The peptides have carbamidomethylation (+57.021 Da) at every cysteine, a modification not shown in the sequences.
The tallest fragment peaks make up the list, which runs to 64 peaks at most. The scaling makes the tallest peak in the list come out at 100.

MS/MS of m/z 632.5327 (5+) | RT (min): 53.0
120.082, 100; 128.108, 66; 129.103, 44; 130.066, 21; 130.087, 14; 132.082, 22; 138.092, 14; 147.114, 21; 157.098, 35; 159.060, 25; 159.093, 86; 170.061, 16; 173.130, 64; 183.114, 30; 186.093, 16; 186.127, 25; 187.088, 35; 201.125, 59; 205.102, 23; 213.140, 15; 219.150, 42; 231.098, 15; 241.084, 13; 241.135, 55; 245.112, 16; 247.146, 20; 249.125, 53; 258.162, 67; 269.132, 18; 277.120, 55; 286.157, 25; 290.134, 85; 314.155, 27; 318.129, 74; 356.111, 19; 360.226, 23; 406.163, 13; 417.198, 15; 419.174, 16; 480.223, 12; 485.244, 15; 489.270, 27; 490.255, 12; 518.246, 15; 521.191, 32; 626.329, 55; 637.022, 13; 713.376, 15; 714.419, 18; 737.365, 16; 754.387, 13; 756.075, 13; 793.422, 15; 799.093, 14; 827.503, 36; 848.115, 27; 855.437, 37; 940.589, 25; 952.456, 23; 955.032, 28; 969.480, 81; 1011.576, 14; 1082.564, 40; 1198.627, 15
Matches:
  VTMWVFEEDIGGKKLTEIINTQHENVK: very high, 99%
PTMs: none; Calculated mass: 3157.6118 Da; Explained intensity: 73%; Bond coverage: 16 of 26; Organism: Homo sapiens; Precursor neutral mass: 3157.627 Da
Matched peaks: {"y1+": 147.114, "y3+": 360.226, "y4+": 489.270, "y5+": 626.329, "y6+": 754.387, "y7+": 855.437, "y8+": 969.480, "y8++": 485.244, "y9+": 1082.564, "y12++": 713.376, "y17++": 955.032, "y17+++": 637.022, "y18++": 1011.576, "y20+++": 756.075, "y21+++": 799.093, "y22+++": 848.115, "b2+": 201.125, "b4+": 518.246, "y1-H2O+": 129.103, "y1-NH3+": 130.087, "y6-NH3+": 737.365, "y8-NH3+": 952.456, "b2-H2O+": 183.114, "b3-H2O+": 314.155, "a2+": 173.130, "a4+": 490.255, "int(VF-CO)": 219.150, "int(TE)": 231.098, "int(VF)": 247.146, "int(FE-CO)": 249.125, "int(WV-CO)": 258.162, "int(FE)": 277.120, "int(WV)": 286.157, "int(MW-CO)": 290.134, "int(MW)": 318.129, "int(FEE)": 406.163, "int(MWV)": 417.198, "int(TMW)": 419.174, "int(HENV)": 480.223, "int(FEED)": 521.191, "imm. F": 120.082, "imm. W": 159.093}

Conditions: The sample comes from Homo sapiens. Proteolysis was carried out with trypsin. Tandem mass spectra were obtained by HCD.